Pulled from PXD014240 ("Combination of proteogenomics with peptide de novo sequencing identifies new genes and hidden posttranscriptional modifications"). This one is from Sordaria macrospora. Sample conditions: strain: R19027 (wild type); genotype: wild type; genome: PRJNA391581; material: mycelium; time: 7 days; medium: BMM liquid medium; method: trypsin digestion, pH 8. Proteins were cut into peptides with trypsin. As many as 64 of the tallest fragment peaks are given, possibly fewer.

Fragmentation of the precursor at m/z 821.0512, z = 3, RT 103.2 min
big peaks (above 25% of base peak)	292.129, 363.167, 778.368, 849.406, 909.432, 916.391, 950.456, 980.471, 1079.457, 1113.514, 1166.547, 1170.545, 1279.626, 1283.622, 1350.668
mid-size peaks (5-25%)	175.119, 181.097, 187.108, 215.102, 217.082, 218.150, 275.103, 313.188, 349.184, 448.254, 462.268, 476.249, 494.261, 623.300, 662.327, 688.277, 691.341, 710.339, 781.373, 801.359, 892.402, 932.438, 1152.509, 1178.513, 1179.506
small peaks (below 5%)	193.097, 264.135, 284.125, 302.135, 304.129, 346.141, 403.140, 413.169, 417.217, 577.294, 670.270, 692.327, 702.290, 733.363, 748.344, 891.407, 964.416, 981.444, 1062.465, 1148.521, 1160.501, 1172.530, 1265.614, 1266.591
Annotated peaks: 175.119 -> y1, 349.184 -> y3, 462.268 -> y4, 577.294 -> y5, 691.341 -> y6, 778.368 -> y7, 849.406 -> y8, 950.456 -> y9, 1113.514 -> y10, 1170.545 -> y11, 1283.622 -> y12, 980.471 -> y18(2+), 215.102 -> b2, 302.135 -> b3, 688.277 -> b7, 801.359 -> b8, 916.391 -> b9, 1079.457 -> b10, 1178.513 -> b11, 932.438 -> y9-H2O, 1265.614 -> y12-H2O, 1266.591 -> y12-NH3, 284.125 -> b3-H2O, 413.169 -> b4-H2O, 670.270 -> b7-H2O, 1160.501 -> b11-H2O, 187.108 -> a2, 217.082 -> internal SE, 1179.506 -> b11 isotope
Proposed peptide: N[Deamidated]VSEADALDYVLGYTASNDISSR
How sure: probable, 95%
Precursor mass error: +1.0 ppm
Species: Sordaria macrospora
Observed mass: 2460.132 Da
Order taken from the database: N1-V2, E4-A5, D6-A7